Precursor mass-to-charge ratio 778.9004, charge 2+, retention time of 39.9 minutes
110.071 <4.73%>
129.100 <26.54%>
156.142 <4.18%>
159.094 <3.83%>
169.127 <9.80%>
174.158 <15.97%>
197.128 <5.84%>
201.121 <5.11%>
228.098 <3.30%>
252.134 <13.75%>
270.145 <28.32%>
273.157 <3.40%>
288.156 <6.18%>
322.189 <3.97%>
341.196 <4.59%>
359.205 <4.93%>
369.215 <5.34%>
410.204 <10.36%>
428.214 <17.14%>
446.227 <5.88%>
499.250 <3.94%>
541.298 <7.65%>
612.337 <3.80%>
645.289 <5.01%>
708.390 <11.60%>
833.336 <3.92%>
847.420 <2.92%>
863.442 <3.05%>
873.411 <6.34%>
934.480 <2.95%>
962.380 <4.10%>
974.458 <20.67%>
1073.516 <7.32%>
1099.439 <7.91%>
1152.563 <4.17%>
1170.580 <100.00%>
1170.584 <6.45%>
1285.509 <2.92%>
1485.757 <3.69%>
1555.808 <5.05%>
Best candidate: VSTVPVTSTSFEFR (very likely)
PTMs: none
Mass error: -1.3 ppm
Bonds covered: 5 of 13
Precursor neutral mass: 1555.786 Da
Residues the ladder does not order: V1-T3, P5-V6, S8-E12, F13-R14
Marked peaks: 322.189 -> y2, 873.411 -> y7, 974.458 -> y8, 1170.580 -> y10, 288.156 -> b3, 1152.563 -> y10-H2O, 270.145 -> b3-H2O, 369.215 -> b4-H2O, 197.128 -> int(VP)

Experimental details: Protease for the digest: trypsin.